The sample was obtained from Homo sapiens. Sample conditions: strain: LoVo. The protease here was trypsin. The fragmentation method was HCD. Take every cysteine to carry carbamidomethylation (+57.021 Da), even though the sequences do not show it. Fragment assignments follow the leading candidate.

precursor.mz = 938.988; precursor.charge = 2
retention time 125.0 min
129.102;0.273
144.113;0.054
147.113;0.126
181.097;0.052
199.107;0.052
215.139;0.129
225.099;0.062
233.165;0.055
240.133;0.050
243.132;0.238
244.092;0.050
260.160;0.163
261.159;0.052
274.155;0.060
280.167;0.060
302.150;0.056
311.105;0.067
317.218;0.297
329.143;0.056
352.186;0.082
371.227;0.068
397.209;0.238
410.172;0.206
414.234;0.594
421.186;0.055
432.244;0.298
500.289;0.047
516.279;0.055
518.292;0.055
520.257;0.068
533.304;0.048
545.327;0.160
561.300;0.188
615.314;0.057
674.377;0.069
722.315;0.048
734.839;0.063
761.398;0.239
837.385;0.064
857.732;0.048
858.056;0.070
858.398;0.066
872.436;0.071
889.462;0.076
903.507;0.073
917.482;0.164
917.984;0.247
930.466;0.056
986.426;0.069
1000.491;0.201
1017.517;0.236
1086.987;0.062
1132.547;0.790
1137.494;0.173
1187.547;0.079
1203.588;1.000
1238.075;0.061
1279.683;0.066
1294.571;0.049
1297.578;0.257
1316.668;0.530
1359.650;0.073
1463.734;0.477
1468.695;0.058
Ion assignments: y(1) +K 147.113; y(3) +GL 317.218; y(4) +D 432.244; y(5) +I 545.327; y(7) +SE 761.398; y(8) +Q 889.462; y(9) +Q 1017.517; y(10) +D 1132.547; y(12) +LA 1316.668; y(13) +F 1463.734; b(3) +[Carbamyl]-LEK 414.234; b(4) +F 561.300; b(5) +L 674.377; b(10) 1203.588; y(8)-NH3 872.436; y(9)-NH3 1000.491; b(3)-NH3 397.209; a(1) 129.102; a(4) 533.304; precursor-NH3(2+) 930.466; internal EI-CO 215.139; internal FL-CO 233.165; internal EI 243.132; internal DQ 244.092; internal FL 261.159; internal EKFL 518.292
Best hit: [Carbamyl]-LEKFLADQQSEIDGLK 70%; LEK[Carbamyl]FLADQQSEIDGLK 25%
Organism: Homo sapiens | Measured neutral mass: 1875.961 Da